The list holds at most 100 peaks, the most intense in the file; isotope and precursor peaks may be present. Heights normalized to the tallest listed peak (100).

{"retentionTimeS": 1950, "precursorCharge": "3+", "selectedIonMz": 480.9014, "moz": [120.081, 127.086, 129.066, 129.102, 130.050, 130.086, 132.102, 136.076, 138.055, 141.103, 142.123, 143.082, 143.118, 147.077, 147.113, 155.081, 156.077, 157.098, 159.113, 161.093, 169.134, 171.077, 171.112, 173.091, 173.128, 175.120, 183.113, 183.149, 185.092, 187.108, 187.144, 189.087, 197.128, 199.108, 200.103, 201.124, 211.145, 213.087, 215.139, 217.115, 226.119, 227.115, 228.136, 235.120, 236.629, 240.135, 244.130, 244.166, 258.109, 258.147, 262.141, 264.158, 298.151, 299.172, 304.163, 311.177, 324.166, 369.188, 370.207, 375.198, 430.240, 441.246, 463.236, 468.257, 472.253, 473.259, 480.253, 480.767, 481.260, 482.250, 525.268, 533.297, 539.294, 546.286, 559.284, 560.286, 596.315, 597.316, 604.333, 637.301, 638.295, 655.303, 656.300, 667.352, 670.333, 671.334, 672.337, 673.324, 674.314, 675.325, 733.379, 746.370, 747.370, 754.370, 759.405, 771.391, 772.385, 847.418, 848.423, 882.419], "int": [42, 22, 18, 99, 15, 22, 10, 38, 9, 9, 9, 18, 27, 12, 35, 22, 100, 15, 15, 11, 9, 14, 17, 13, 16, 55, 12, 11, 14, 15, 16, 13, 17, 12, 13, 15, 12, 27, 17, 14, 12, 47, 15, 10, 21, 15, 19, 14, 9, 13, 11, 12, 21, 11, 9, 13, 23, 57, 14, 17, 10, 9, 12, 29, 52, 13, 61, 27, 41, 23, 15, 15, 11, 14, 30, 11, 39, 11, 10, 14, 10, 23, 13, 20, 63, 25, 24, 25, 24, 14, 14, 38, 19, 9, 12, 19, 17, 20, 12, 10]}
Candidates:
1) GPRPFDPDSPAQ(deam)R	0.99
Monoisotopic mass: 1439.6793 Da
Mass error: +2.1 ppm
Bonds covered: 9 of 12
Observed mass: 1439.682 Da
Ions assigned:
175.120  y1 +R
304.163  y2 +Q(deam)
375.198  y3 +A
472.253  y4 +P
236.629  y4^2
559.284  y5 +S
674.314  y6 +D
155.081  b2 +GP
311.177  b3 +R
670.333  b6 +PFD
882.419  b8 +PD
127.086  a2
120.081  F immonium
473.259  y4 M+1
560.286  y5 M+1
671.334  b6 M+1

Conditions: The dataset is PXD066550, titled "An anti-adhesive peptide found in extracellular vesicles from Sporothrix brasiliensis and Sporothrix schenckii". The sample under study is from Sporothrix sp. EVs lyophilized, bead-lysed in 8 M urea, reduced (DTT), alkylated (iodoacetamide), trypsin-digested, stage-tip desalted; nanoLC C18 90-min gradient on Orbitrap Exploris 480, DDA with HCD. The protease used was trypsin. Peptides were fragmented with HCD and the spectra were recorded on Orbitrap Exploris 480.